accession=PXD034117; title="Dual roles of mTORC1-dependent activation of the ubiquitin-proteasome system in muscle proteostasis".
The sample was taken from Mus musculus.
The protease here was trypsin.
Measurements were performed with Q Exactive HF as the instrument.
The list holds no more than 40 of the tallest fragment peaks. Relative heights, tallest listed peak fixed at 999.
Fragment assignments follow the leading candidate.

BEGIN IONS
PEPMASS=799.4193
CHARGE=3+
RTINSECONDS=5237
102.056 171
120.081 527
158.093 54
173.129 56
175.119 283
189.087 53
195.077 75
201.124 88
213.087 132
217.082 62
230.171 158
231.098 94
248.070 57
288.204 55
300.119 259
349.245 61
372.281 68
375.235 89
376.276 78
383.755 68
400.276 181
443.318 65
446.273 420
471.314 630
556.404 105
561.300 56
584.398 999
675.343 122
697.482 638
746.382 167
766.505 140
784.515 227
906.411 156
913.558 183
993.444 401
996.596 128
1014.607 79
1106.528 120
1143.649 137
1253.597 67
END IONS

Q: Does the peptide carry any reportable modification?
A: Yes. To be listed: a TMT 6/10/11-plex tag on the N-terminus and carbamidomethylation on C13.

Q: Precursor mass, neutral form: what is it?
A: By the relation M = (m/z − 1.00728) × 3, M is 2395.236 Da.

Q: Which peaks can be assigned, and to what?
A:
102.056 imm E
120.081 imm F
158.093 y1-NH3
173.129 LS-CO internal
175.119 y1
189.087 SE-CO internal
201.124 LS internal
213.087 ET-H2O internal
217.082 SE internal
230.171 intact tag
231.098 ET internal
248.070 SC(cam) internal
288.204 y2
372.281 a2
375.235 y3
400.276 b2
443.318 a3
446.273 y4
471.314 b3
556.404 a4
561.300 y5
584.398 b4
675.343 y6
697.482 b5
746.382 y7
766.505 b6-H2O
784.515 b6
906.411 y8
913.558 b7
993.444 y9
996.596 b8-H2O
1014.607 b8
1106.528 y10
1143.649 b9
1253.597 y11

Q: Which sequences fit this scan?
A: (tmt)-GLAILSETEFLSC(cam)ANDASIR
Confidence in the match: firm, 99%

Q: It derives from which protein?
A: Phospholipase A-2-activating protein (Plaa, P27612), residues 196 to 215.